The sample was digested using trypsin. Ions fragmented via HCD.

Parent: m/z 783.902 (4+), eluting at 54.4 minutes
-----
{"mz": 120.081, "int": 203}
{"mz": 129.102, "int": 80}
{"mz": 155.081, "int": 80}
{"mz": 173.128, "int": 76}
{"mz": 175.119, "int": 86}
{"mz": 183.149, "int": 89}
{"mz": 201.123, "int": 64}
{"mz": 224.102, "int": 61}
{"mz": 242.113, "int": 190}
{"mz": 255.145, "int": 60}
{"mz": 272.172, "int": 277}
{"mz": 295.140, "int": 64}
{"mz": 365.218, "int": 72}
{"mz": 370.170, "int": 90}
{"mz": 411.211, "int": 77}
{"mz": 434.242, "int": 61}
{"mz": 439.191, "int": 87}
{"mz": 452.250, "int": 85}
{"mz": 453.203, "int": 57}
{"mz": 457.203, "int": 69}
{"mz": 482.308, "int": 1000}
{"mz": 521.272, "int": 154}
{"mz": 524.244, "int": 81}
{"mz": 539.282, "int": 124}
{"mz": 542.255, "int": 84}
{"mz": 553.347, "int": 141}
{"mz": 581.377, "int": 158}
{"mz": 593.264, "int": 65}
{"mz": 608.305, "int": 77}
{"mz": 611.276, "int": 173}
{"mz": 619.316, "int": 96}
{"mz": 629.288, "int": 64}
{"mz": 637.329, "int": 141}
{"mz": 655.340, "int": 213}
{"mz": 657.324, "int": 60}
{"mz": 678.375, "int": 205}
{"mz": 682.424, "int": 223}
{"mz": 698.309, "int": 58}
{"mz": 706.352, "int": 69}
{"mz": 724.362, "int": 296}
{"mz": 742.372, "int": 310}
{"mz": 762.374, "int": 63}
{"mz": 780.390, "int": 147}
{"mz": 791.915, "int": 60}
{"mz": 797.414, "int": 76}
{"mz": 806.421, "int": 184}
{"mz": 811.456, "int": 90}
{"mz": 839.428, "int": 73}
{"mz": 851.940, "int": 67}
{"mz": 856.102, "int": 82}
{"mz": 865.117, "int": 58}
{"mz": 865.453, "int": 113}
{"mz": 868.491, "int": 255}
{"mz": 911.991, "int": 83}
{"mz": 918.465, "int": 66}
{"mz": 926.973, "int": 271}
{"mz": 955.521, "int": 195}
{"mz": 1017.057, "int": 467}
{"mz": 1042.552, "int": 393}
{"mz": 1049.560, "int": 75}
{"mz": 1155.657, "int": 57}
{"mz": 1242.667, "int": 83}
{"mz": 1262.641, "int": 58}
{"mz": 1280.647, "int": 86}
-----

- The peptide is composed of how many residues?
  Its length is 34 residues.

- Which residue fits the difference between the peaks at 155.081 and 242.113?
  Observed difference: 87.032. Matching residue: serine (S). Residue mass: 87.032.

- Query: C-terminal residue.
  It is arginine (R).

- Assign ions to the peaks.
  - 175.119: y1 +R
- 272.172: y2 +P
- 482.308: y4 +PI
- 581.377: y5 +V
- 682.424: y6 +T
- 868.491: y8 +GE
- 955.521: y9 +S
- 1042.552: y10 +S
- 1242.667: y12 +SL
- 806.421: y16++
- 926.973: y19++ +PGS
- 155.081: b2 +GP
- 242.113: b3 +S
- 542.255: b7
- 655.340: b8 +L
- 742.372: b9 +S
- 839.428: b10 +P
- 1049.560: b12 +PL
- 1280.647: b15 +GSS
- 255.145: y2-NH3
- 797.414: y16-H2O++
- 224.102: b3-H2O
- 295.140: b4-H2O
- 524.244: b7-H2O
- 637.329: b8-H2O
- 724.362: b9-H2O
- 918.465: b11-H2O
- 1262.641: b15-H2O
- 173.128: internal-LS-CO
- 201.123: internal-LS
- 365.218: internal-PPLG
- 370.170: internal-PGSQ
- 452.250: internal-PPLGS
- 457.203: internal-PGSQS
- 539.282: internal-PPLGSS

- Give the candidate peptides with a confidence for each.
  GPSASAALSPPLGSSPGSPGSQSLSSGETVPIPR - 0.99